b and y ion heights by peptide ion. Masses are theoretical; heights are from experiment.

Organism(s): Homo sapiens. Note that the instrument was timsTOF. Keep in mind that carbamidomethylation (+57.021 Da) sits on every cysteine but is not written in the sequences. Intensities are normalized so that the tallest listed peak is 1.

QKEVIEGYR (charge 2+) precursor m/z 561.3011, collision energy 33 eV
338.182: 0.53 = y2
395.204: 0.26 = y3
524.246: 0.97 = y4
637.330: 0.56 = y5
736.399: 1.00 = y6
865.441: 0.87 = y7
993.536: 0.35 = y8

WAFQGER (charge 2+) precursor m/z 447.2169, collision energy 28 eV
361.183: 0.57 = y3
489.242: 0.52 = y4
533.251: 0.65 = b4
636.310: 0.42 = y5
707.347: 1.00 = y6

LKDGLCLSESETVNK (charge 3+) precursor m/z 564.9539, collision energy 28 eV
444.236: 0.68 = b8^2+
590.314: 0.41 = y5
677.346: 0.57 = y6
687.349: 0.42 = b6
790.385: 0.61 = y14^2+
800.433: 0.44 = b7
806.389: 0.94 = y7
893.421: 1.00 = y8
1006.505: 0.41 = y9

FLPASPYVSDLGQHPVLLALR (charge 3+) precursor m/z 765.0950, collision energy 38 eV
288.203: 0.72 = y2
359.240: 0.54 = y3
391.268: 1.00 = y7^2+
472.324: 0.42 = y4
516.282: 0.59 = b5
585.408: 0.38 = y5
608.880: 0.75 = y11^2+
613.334: 0.51 = b6
684.477: 0.29 = y6
709.909: 0.69 = y13^2+
781.529: 0.73 = y7
840.975: 0.75 = y15^2+
889.502: 0.54 = y16^2+
918.588: 0.51 = y8
933.018: 0.73 = y17^2+
968.536: 0.52 = y18^2+
1017.063: 0.66 = y19^2+
1073.605: 0.11 = y20^2+

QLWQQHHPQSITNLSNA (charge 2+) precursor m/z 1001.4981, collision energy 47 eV
404.214: 1.00 = y4
518.257: 0.64 = y5
684.346: 0.42 = b5
958.464: 0.31 = b7
1181.591: 0.41 = y11
1270.608: 0.13 = b10
1383.692: 0.18 = b11

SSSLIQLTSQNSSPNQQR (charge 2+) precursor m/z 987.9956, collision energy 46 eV
303.178: 0.29 = y2
375.187: 0.34 = b4
488.271: 0.56 = b5
616.330: 0.57 = b6
642.332: 1.00 = y5
729.364: 0.47 = y6
729.414: 0.58 = b7
816.396: 0.10 = y7
930.439: 0.59 = y8
1058.497: 0.38 = y9
1145.529: 0.84 = y10
1246.577: 0.52 = y11

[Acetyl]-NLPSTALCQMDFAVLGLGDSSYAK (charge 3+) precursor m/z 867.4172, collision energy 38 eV
555.277: 0.09 = y5
555.295: 1.00 = y11^2+
626.314: 0.94 = b6
739.398: 0.70 = b7
931.427: 0.39 = y17^2+
987.969: 0.45 = y18^2+
1010.515: 0.22 = y10

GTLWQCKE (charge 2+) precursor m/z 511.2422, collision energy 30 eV
276.155: 0.38 = y2
436.186: 1.00 = y3
458.240: 0.41 = b4
564.245: 0.75 = y4
750.324: 0.61 = y5
863.408: 0.47 = y6
874.424: 0.72 = b7

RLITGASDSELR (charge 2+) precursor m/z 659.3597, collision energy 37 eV
270.192: 0.76 = b2
288.203: 0.62 = y2
383.277: 0.38 = b3
504.278: 0.49 = y4
612.383: 0.35 = b6
699.415: 1.00 = b7
814.442: 0.59 = b8
834.395: 0.46 = y8
901.474: 0.33 = b9
935.443: 0.18 = y9
1030.516: 0.52 = b10
1143.600: 0.49 = b11
1161.611: 0.09 = y11

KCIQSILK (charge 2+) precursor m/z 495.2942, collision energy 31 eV
260.197: 0.68 = y2
289.133: 0.11 = b2
373.281: 0.80 = y3
402.217: 0.40 = b3
460.313: 0.70 = y4
530.276: 0.65 = b4
588.372: 0.50 = y5
617.308: 0.60 = b5
701.456: 0.74 = y6
730.392: 0.60 = b6
843.476: 0.21 = b7
861.486: 1.00 = y7

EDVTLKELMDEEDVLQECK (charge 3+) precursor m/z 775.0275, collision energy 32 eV
307.143: 0.52 = y2
436.186: 0.65 = y3
445.193: 0.57 = b4
464.753: 1.00 = b8^2+
564.245: 0.71 = y4
652.308: 0.08 = b11^2+
677.329: 0.63 = y5
774.343: 0.42 = b13^2+
776.397: 0.92 = y6
823.877: 0.39 = b14^2+
880.419: 0.55 = b15^2+
883.403: 0.17 = y14^2+
891.424: 0.47 = y7
928.499: 0.56 = b8
990.469: 0.45 = y16^2+
1059.539: 0.21 = b9
1097.516: 0.07 = y18^2+
1174.566: 0.60 = b10
1264.536: 0.07 = y10

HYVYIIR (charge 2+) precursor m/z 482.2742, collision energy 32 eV
288.203: 0.38 = y2
301.130: 0.58 = b2
401.287: 0.48 = y3
563.261: 0.99 = b4
564.350: 0.60 = y4
663.419: 0.35 = y5
676.345: 0.62 = b5
826.482: 1.00 = y6

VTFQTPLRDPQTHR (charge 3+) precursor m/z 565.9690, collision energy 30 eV
348.192: 0.31 = b3
413.226: 0.11 = y3
476.250: 0.29 = b4
560.305: 1.00 = y9^2+
610.828: 0.66 = y10^2+
638.337: 0.29 = y5
674.351: 0.13 = b6
674.858: 0.54 = y11^2+
748.392: 0.93 = y12^2+
753.364: 0.32 = y6
798.916: 0.64 = y13^2+

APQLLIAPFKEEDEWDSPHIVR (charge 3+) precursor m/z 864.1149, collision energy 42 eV
274.187: 0.34 = y2
297.156: 0.52 = b3
387.271: 0.54 = y3
410.240: 1.00 = b4
505.264: 0.15 = y8^2+
523.324: 0.75 = b5
524.330: 0.69 = y4
569.786: 0.38 = y9^2+
621.383: 0.70 = y5
627.299: 0.45 = y10^2+
636.408: 0.79 = b6
669.377: 0.19 = b12^2+
707.445: 0.30 = b7
708.415: 0.65 = y6
791.412: 0.38 = b14^2+
820.389: 0.53 = y13^2+
823.442: 0.72 = y7
941.965: 0.16 = b16^2+
942.450: 0.94 = y15^2+
951.566: 0.30 = b9
977.968: 0.23 = y16^2+
1009.521: 0.57 = y8
1034.007: 0.40 = b18^2+
1034.510: 0.68 = y17^2+
1091.052: 0.48 = y18^2+
1102.537: 0.24 = b19^2+
1138.564: 0.14 = y9
1147.594: 0.45 = y19^2+
1208.613: 0.16 = b21^2+
1211.624: 0.40 = y20^2+
1253.591: 0.33 = y10
1382.634: 0.57 = y11
1511.676: 0.35 = y12
1581.816: 0.29 = b14